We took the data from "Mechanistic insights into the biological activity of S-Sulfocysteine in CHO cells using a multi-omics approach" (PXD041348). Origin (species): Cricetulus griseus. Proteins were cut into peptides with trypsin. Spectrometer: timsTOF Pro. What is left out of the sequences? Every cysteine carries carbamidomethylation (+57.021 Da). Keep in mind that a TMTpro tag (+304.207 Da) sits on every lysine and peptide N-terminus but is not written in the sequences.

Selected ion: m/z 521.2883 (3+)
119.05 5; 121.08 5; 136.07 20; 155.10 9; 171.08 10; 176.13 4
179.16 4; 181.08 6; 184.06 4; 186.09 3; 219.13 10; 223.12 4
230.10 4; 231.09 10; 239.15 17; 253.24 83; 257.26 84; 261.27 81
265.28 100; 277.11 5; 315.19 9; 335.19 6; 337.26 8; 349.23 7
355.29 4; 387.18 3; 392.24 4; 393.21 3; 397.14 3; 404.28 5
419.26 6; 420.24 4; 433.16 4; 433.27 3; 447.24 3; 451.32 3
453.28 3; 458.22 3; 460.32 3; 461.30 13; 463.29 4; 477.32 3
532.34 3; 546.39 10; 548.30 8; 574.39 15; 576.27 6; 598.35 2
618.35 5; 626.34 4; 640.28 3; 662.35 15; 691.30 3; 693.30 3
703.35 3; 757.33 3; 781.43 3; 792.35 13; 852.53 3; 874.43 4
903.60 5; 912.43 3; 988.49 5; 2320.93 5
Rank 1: VGIPVTDENGTR
How sure: 0.90
PTMs: only the fixed ones; Molecular formula: C60[13C]7H113N17[15N]2O23; Monoisotopic mass: 1560.8432 Da
Assigned peaks:
* 404.28 = b1
* 447.24 = y4
* 461.30 = b2
* 546.39 = a3
* 574.39 = b3
* 576.27 = y5
* 691.30 = y6
* 781.43 = parent 2+
* 792.35 = y7